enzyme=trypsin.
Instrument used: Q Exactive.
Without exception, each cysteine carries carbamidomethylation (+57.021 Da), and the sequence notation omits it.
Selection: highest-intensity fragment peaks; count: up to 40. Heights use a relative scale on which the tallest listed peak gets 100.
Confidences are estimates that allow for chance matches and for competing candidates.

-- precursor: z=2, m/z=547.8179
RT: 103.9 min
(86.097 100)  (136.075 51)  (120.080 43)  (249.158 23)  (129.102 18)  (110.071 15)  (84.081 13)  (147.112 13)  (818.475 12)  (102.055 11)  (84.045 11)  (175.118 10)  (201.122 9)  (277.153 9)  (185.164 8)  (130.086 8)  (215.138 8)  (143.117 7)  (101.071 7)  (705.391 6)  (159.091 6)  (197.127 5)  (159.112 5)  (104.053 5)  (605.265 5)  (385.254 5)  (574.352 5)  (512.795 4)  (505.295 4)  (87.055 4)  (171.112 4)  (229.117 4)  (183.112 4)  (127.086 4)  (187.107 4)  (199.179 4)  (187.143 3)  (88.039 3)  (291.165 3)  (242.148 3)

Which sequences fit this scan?
1. YLLMLQSVK (prob. 99%)

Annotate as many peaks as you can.
ion	m/z
imm(Q-NH3)	84.045
imm(K-NH3)	84.081
imm(L/I)	86.097
imm(Q)	101.071
imm(M)	104.053
y1-H2O	129.102
y1-NH3	130.086
imm(Y)	136.075
y1	147.112
int SV-CO	159.112
int SV	187.107
int LQ	242.148
a2	249.158
b2	277.153
y5	574.352
y6	705.391
y7	818.475

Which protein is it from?
N-alpha-acetyltransferase 15, NatA auxiliary subunit (NAA15, A0A671YSV6), residues 726 to 734.

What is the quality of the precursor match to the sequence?
The calculated m/z equals 547.8176; accordingly, the error equals +0.6 ppm.

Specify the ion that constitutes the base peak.
That peak, m/z 86.097, is imm(L/I): the immonium ion of leucine or isoleucine.

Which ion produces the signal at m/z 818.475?
m/z 818.475, ion y7, the last 7 residues (LMLQSVK), charge 1+.